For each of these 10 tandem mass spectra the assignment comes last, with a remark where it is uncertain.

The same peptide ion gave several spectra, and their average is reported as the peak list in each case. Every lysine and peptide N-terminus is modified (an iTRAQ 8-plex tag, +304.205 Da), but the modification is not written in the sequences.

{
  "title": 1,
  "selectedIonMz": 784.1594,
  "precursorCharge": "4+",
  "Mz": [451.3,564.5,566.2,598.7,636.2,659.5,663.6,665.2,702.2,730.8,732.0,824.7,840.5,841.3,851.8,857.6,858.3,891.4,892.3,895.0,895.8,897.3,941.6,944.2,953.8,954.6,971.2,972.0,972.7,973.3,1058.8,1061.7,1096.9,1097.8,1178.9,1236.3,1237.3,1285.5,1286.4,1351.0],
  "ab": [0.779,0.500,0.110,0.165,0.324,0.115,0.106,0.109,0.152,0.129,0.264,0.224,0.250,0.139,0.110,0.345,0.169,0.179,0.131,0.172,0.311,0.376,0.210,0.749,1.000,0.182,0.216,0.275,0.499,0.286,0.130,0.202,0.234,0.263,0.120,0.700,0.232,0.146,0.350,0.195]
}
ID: MVHNGIEYGDMQLISEAYDVLK
Match probability: 90%
Also possible: n/a
Molecular formula: C125[13C]14H221N33[15N]2O42S2 | Calculated mass: 3132.6085 Da | Order taken from the database: M1-D10, M11-Q12, S15-E16
Matched peaks: 451.3 y1, 564.5 y2, 663.6 y3, 840.5 b12^2+, 857.6 y12^2+, 897.3 b13^2+, 941.6 y5, 953.8 b14^2+, 1061.7 b16^2+, 1096.9 b17^2+, 1178.9 b18^2+, 1236.3 b19^2+, 1285.5 b20^2+

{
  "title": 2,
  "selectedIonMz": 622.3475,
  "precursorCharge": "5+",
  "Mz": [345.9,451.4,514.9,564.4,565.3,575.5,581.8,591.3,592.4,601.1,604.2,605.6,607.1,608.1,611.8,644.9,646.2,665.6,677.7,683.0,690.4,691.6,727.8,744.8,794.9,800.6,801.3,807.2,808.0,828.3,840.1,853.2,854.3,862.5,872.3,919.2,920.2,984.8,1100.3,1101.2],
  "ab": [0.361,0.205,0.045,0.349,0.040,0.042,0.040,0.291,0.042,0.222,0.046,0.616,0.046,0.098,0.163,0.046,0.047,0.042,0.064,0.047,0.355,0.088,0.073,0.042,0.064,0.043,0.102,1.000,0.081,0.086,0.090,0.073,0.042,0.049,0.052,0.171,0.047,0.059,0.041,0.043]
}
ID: TGQVPDPTSTDNPEFQIVLSIIK
Match probability: 90%
Also possible: n/a
Molecular formula: C125[13C]14H227N33[15N]2O44 | Calculated mass: 3106.7012 Da | Taxon: Arabidopsis thaliana | Order taken from the database: T1-Q3, P5-D11, N12-E14, F15-I21
Matched peaks: 345.9 b4^2+, 451.4 y1, 564.4 y2, 565.3 y2 M+1, 591.3 b3, 592.4 b3 M+1, 683.0 y9^2+, 690.4 b4, 691.6 b4 M+1, 853.2 y12^2+

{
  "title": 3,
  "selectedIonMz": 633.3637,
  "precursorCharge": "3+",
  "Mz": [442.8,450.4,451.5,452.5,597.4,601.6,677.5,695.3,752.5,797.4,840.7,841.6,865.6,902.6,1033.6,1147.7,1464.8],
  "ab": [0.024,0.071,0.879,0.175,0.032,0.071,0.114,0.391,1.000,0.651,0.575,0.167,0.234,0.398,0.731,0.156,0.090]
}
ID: LIEEIMIGEDK
Match probability: 99%
Also possible: n/a
Molecular formula: C70[13C]14H144N18[15N]2O26S | Calculated mass: 1897.0692 Da | Taxon: Arabidopsis thaliana | Order taken from the database: L1-I5, E9-D10
Matched peaks: 442.8 b5-H2O^2+, 451.5 y1, 452.5 y1 M+1, 677.5 y3-H2O, 695.3 y3, 752.5 y4, 865.6 y5, 902.6 b5, 1033.6 b6

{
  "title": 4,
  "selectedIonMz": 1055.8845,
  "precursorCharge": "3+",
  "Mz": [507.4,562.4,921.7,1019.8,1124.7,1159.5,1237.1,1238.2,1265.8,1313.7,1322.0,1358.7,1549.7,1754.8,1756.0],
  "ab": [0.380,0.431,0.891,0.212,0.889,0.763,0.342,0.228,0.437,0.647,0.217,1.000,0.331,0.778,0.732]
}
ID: AMEVDEKPTEDYNDIGGLEK
Match probability: 60%
Also possible: n/a
Matched peaks: 507.4 b2, 1237.1 b17^2+, 1265.8 y17^2+, 1322.0 y18-NH3^2+, 1754.8 y13, 1756.0 y13 M+1

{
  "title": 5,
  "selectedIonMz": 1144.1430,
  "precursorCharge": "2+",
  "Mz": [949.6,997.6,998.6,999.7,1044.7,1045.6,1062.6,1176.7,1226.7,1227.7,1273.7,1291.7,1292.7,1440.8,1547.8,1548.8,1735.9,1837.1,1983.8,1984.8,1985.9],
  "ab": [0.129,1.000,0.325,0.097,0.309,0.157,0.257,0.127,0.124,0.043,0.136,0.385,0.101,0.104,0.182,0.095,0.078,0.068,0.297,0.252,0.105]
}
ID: TNNTLTIIDSGIGMTK
Match probability: 90%
Also possible: n/a
Molecular formula: C84[13C]14H171N25[15N]2O32S | Calculated mass: 2286.2715 Da | Order taken from the database: T1-T6, I8-D9, S10-I12, G13-M14
Matched peaks: 949.6 b6, 997.6 y7, 998.6 y7 M+1, 1044.7 b7-H2O, 1062.6 b7, 1273.7 b9-NH3, 1547.8 b12, 1548.8 b12 M+1, 1735.9 b14, 1837.1 b15

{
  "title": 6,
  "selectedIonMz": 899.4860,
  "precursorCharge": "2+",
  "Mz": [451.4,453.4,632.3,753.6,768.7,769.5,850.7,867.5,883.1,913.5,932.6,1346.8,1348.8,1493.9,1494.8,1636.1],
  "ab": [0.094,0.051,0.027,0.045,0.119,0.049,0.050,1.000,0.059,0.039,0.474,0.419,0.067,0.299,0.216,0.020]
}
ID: FTQ[+0.9840]ANSEVSALLGR
Match probability: 40%
Also possible: FTQAN[+0.9840]SEVSALLGR (confidence 20%)
The fragments leave the site open.
Matched peaks (best match): 753.6 b4, 850.7 b5-NH3, 867.5 b5, 913.5 y9-H2O, 1346.8 y13

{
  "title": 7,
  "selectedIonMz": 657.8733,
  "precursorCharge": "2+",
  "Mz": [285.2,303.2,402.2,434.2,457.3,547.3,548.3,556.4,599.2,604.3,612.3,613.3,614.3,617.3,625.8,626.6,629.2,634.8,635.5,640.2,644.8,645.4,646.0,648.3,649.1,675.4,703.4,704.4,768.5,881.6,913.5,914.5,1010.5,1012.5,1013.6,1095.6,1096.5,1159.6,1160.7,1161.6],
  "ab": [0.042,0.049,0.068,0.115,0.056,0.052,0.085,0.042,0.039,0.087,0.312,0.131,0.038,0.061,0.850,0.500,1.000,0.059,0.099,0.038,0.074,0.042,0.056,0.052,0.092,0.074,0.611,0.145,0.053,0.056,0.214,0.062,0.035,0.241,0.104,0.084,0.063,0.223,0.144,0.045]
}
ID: ELGVPIVM[+15.9949]H
Match probability: 99%
Also possible: n/a
Molecular formula: C52[13C]7H99N14[15N]O16S | Calculated mass: 1313.7320 Da | Order taken from the database: P5-I6
Matched peaks: 285.2 y2-H2O, 303.2 y2, 402.2 y3, 434.2 b1, 547.3 b2, 604.3 b3, 612.3 y5, 613.3 y5 M+1, 649.1 parent-H2O^2+, 675.4 a4, 703.4 b4, 704.4 b4 M+1, 768.5 y7, 881.6 y8, 913.5 b6, 914.5 b6 M+1, 1012.5 b7, 1013.6 b7 M+1, 1159.6 b8, 1160.7 b8 M+1

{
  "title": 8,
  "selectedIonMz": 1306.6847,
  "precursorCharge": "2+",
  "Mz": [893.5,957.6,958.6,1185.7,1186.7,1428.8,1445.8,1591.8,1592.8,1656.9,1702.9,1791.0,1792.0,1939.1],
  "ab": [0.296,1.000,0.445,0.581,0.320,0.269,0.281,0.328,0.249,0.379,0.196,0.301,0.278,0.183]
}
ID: EVAAFAQFGSDLDAATQALLNR
Match probability: 60%
Also possible: n/a
Matched peaks: 893.5 b6, 957.6 y9, 958.6 y9 M+1, 1185.7 y11, 1186.7 y11 M+1, 1591.8 y15, 1592.8 y15 M+1, 1702.9 y16-NH3, 1791.0 y17, 1792.0 y17 M+1

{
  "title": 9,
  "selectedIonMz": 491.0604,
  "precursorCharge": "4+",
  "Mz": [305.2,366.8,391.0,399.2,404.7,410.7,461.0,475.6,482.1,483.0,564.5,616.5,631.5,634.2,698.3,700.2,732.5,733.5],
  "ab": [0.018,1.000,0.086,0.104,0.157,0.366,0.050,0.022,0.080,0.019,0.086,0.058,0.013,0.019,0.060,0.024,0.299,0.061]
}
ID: YTEVKPALK
Match probability: 90%
Also possible: n/a
Molecular formula: C70[13C]21H153N20[15N]3O23 | Calculated mass: 1960.2125 Da | Order taken from the database: Y1-E3, P6-A7, L8-K9
Matched peaks: 366.8 y4^2+, 399.2 b4^2+, 564.5 y2, 698.3 b3, 732.5 y4, 733.5 y4 M+1

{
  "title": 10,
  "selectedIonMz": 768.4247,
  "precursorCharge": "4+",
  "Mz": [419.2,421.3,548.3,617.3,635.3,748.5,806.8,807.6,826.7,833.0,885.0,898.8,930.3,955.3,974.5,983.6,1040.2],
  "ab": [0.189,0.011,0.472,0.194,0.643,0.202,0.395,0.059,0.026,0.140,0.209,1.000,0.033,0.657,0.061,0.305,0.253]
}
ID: YKELQDIIAILGLDELSEEDR
Match probability: 90%
Also possible: n/a
Molecular formula: C122[13C]14H224N32[15N]2O45 | Calculated mass: 3069.6695 Da | Taxon: Arabidopsis thaliana | Order taken from the database: Y1-I8, A9-I10, D14-E15, E19-R21
Matched peaks: 419.2 y3, 548.3 y4, 617.3 y5-H2O, 635.3 y5, 748.5 y6, 806.8 b8^2+, 833.0 b9-H2O^2+, 898.8 b10^2+, 955.3 b11^2+, 974.5 y8-H2O, 983.6 b12^2+, 1040.2 b13^2+

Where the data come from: Sample organism: Arabidopsis thaliana. Frag. method: CID. MS2 resolution: low (0.5 m/z tolerance).